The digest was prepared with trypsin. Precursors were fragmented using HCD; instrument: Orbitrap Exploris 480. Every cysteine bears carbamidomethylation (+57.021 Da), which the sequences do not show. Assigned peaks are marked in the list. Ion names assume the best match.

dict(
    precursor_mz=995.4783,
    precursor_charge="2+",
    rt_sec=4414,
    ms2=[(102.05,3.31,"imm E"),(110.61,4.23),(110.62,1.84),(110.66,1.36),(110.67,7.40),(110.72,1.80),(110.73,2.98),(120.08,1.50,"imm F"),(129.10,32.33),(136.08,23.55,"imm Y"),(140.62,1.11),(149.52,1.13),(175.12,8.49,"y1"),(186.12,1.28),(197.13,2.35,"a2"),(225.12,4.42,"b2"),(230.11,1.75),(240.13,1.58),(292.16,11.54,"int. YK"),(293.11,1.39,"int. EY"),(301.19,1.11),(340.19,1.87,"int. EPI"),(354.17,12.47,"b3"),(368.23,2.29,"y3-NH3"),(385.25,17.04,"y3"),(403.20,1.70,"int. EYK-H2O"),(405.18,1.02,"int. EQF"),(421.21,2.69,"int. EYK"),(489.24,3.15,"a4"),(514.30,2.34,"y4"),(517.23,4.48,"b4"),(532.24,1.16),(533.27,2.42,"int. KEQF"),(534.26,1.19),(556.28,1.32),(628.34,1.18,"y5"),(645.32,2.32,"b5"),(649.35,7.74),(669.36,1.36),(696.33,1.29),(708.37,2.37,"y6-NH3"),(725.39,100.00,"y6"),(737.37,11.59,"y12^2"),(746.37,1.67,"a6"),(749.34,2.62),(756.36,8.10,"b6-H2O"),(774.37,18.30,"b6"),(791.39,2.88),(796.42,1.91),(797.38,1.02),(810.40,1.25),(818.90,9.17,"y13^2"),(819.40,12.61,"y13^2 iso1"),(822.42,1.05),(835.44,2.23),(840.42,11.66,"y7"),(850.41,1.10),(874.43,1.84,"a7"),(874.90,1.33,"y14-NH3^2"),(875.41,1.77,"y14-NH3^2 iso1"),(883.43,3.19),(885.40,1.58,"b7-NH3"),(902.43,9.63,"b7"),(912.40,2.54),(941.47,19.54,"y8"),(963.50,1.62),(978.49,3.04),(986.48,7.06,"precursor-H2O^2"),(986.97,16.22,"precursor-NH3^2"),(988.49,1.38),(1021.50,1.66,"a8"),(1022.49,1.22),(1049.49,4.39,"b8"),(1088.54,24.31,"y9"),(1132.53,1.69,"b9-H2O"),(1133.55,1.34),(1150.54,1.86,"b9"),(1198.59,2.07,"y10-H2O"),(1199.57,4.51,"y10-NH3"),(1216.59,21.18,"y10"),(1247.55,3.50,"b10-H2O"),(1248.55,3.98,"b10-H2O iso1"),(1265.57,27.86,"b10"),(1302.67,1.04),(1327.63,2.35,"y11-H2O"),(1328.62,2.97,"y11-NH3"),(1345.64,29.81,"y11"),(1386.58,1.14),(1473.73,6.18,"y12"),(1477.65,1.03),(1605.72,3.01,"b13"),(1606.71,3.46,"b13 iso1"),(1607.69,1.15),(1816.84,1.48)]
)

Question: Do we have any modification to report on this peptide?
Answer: Affirmative: cyclisation to pyroglutamate on the N-terminus.

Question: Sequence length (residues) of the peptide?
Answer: Peptide length = 16 residues.

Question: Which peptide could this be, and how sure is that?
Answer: [-17.0265]-QIEYKEQFTDPNEPIR (firm, 99%)

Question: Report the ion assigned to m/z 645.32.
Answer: The annotation at m/z 645.32 is b5, which stands for the first 5 residues (QIEYK), charge 1+.

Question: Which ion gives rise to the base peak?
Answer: The ion at m/z 725.39 is y6, corresponding to the last 6 residues (PNEPIR), charge 1+.

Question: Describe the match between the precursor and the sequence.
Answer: Compared with the calculated m/z (995.4813), the error amounts to -3.0 ppm.

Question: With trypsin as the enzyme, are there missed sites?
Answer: Yes; the enzyme missed 1, after K5.